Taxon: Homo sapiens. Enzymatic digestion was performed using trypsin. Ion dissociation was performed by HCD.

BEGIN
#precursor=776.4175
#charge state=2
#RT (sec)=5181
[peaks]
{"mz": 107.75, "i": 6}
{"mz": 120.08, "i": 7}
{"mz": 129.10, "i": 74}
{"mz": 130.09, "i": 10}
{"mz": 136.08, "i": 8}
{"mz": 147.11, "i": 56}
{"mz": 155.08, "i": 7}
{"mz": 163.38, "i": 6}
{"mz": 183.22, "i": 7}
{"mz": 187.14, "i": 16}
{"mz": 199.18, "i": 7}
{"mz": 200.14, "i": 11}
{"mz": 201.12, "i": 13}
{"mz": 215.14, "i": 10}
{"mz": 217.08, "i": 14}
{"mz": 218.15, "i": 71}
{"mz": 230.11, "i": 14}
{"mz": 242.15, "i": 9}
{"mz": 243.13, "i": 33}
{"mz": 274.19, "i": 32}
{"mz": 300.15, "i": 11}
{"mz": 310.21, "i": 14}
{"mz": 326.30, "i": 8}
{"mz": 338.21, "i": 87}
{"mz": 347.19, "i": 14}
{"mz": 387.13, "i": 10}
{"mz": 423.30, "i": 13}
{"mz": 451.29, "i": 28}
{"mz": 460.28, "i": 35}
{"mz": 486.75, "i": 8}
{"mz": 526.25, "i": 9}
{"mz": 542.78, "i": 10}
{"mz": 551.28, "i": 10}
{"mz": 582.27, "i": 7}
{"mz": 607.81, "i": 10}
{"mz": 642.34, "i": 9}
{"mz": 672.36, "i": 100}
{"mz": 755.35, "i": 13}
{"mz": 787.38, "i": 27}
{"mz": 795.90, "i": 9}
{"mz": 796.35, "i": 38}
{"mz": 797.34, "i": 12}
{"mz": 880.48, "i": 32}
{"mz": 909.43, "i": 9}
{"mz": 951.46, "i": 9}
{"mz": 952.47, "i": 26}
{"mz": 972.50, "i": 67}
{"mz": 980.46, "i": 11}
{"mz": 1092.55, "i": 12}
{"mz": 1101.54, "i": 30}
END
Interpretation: (pyro)-QLILEGKDPDLEAK, probability 0.99
Elemental formula: C69H114N16O24; Mass error: +0.8 ppm; Source protein: Probable ATP-dependent RNA helicase DDX49 (DDX49, Q9Y6V7); Position in protein: 415-428; Protein's organism: Homo sapiens; Neutral mass: 1550.820 Da; Stretches of unproven order: Q1-I3, G6-K7, P9-D10
Peak labels:
ion	m/z
y1+	147.11
y2+	218.15
y3+	347.19
y4+	460.28
y6+	672.36
y7+	787.38
y9+	972.50
y9++	486.75
y10+	1101.54
y10++	551.28
y11++	607.81
b3+	338.21
b4+	451.29
b8+	880.48
b10+	1092.55
y1-H2O+	129.10
y1-NH3+	130.09
y2-H2O+	200.14
y2-NH3+	201.12
a3+	310.21
a4+	423.30
int LE-CO	215.14
int LE	243.13
int LEG	300.15
int PDLEA	526.25